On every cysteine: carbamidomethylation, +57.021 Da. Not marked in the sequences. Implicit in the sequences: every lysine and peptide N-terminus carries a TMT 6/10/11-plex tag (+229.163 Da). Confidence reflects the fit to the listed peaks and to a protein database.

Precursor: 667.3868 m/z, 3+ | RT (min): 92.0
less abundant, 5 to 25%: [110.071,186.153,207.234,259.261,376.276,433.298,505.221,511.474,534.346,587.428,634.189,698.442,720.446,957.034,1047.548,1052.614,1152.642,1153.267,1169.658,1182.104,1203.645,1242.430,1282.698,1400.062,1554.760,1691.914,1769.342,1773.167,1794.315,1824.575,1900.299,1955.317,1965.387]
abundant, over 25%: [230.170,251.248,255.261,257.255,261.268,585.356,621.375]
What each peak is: y1 +K 376.276; y2 +G 433.298; y3 +T 534.346; y4 +S 621.375; y5 +V 720.446; y10 1282.698; b1 +K 587.428; b6 1152.642; cleaved tag 230.170
Sequences that fit:
1) KMFEGTQVSTGK | near certain, 99%
Formula: C80[13C]12H153N18[15N]3O25S
Bonds covered: 8 of 11
Protein match: Myosin VI (MGAL_10B023042, A0A8B6H0Z6)
Position in protein: 621-632
Taxon: Mytilus galloprovincialis
Order taken from the database: F3-T6

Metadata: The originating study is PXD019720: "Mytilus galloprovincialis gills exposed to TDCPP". The sample was taken from Mytilus galloprovincialis. Recorded for this sample: run type: fraction series; material: gills; mixed conditions: control, solvent control (acetone) and TDCPP 10 µg/L at 7 and 28 days; extract: high pH reversed-phase peptide fraction; fraction: fraction 7. The protease here was trypsin. Data acquired on LTQ Orbitrap Elite.